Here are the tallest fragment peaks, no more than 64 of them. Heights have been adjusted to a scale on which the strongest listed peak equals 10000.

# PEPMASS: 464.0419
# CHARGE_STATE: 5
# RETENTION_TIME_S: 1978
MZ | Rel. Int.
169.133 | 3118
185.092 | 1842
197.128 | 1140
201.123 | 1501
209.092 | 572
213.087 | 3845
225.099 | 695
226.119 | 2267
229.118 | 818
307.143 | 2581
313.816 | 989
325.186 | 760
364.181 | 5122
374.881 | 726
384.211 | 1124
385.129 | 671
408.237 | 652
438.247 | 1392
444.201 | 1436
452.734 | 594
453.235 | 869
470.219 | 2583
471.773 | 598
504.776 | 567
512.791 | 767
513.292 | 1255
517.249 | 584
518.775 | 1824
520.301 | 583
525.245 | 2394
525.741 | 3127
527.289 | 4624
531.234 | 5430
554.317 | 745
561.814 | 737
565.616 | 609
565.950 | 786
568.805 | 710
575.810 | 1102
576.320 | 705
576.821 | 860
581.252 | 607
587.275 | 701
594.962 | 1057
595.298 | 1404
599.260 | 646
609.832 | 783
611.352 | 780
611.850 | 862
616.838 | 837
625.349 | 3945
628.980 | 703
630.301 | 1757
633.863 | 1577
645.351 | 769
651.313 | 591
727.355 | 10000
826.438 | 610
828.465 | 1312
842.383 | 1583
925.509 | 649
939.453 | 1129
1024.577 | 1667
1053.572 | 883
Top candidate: VESRDKLPQPVQPDPVSHC[Carbamidomethyl]K
Match confidence: 99%
Calculated mass: 2315.1692 Da
Error: +1.7 ppm
Share of listed intensity explained: 73%
Bond coverage: 14 of 19
Protein: Integrin beta-1 (ITGB1, P05556)
Protein positions: 673-692
Measured neutral mass: 2315.173 Da
Residues the ladder does not order: V1-E2, S3-D5, K6-L7, C19-K20
Matched peaks: y6 = 727.355; y4 = 531.234; y6++ = 364.181; b9++ = 527.289; b11++ = 625.349; int PD = 213.087; y9-NH3++ = 525.741; int PV-CO = 169.133; y8++ = 470.219; y2 = 307.143; y9-H2O++ = 525.245; int PQ = 226.119; int PD-CO = 185.092; b9-NH3++ = 518.775; y5 = 630.301; y7 = 842.383; a2 = 201.123; y3 = 444.201; b7 = 828.465; int PV = 197.128; b10+++ = 384.211; b10++ = 575.810; y8+++ = 313.816; b9 = 1053.572; b11-NH3++ = 616.838; b2 = 229.118; int QPV = 325.186; b5 = 587.275; int SH = 225.099; int SHC[Carbamidomethyl] = 385.129; b8 = 925.509; int PVSHC[Carbamidomethyl] = 581.252

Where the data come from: Biological source: Homo sapiens. Protein cleavage by trypsin. MS/MS fragmentation: HCD.